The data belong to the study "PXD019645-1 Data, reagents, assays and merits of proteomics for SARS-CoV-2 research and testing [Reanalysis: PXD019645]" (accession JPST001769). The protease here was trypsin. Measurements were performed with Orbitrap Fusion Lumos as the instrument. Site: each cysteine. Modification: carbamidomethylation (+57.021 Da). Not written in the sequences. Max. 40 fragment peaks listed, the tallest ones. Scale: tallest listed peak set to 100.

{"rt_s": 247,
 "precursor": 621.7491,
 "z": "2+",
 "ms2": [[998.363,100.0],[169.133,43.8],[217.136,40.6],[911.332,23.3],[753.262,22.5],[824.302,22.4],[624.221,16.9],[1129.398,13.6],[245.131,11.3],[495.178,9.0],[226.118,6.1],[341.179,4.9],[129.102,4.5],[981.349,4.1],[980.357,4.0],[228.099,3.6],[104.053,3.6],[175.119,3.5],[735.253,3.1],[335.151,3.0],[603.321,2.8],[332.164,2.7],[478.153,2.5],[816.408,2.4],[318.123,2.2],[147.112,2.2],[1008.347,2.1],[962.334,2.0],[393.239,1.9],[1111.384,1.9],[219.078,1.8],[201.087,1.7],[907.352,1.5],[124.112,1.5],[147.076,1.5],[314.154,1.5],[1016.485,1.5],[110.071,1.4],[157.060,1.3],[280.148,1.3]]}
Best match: LMSSAEECCR [high]
Modifications: only the fixed ones
Intensity explained: 76%
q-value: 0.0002
Stretches of unproven order: none
Fragment ions: 998.363 is y8, 217.136 is a2, 911.332 is y7, 753.262 is y5, 824.302 is y6, 624.221 is y4, 1129.398 is y9, 245.131 is b2, 495.178 is y3, 980.357 is y8-H2O, 104.053 is imm. M, 175.119 is y1, 735.253 is y5-H2O, 335.151 is y2, 332.164 is b3, 478.153 is y3-NH3, 318.123 is y2-NH3, 1111.384 is y9-H2O, 219.078 is int. MS, 201.087 is int. AE, 314.154 is b3-H2O